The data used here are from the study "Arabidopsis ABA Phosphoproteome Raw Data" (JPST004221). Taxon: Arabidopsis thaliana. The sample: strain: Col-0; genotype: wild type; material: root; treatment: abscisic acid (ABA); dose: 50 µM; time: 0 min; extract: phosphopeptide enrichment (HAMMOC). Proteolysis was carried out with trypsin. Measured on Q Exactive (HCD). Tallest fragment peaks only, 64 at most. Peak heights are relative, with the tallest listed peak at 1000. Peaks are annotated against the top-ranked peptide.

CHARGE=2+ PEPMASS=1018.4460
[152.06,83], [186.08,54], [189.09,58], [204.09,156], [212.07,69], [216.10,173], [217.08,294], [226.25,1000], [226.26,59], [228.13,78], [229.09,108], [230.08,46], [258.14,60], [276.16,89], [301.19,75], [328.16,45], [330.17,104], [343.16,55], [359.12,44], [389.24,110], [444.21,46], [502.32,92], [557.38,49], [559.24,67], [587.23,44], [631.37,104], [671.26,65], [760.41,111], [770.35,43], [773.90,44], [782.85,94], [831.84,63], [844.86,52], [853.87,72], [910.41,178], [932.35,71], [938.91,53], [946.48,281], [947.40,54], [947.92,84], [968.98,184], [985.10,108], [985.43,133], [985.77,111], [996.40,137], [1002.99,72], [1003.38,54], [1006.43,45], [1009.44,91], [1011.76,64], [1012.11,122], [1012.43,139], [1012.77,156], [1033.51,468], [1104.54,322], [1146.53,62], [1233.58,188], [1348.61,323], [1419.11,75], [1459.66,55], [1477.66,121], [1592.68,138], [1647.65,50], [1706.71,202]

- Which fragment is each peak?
  276.16 = y(2), 389.24 = y(3), 502.32 = y(4), 631.37 = y(5), 760.41 = y(6), 946.48 = y(8), 1033.51 = y(9), 1104.54 = y(10), 1233.58 = y(11), 1348.61 = y(12), 1477.66 = y(13), 1592.68 = y(14), 1706.71 = y(15), 853.87 = y(15)^2+, 910.41 = y(16)^2+, 217.08 = b(2), 330.17 = b(3), 444.21 = b(4), 559.24 = b(5), 932.35 = b(8), 1003.38 = b(9), 1647.65 = b(15), 258.14 = y(2)-H2O, 844.86 = y(15)-H2O^2+, 671.26 = b(6)-NH3, 189.09 = a(2), 1009.44 = precursor-H2O^2+, 216.10 = internal ASG, 228.13 = internal IN, 230.08 = internal ND, 343.16 = internal IND, 359.12 = internal NDE

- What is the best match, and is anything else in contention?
  SEINDEDEASGEEELLEK
Assignment confidence: very strong, 99%
Alternatives: none

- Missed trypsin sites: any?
  None present.

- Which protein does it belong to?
  High mobility group B protein 1 (HMGB1, O49595), residues 137 to 154; number of other genes with the same peptide: 1.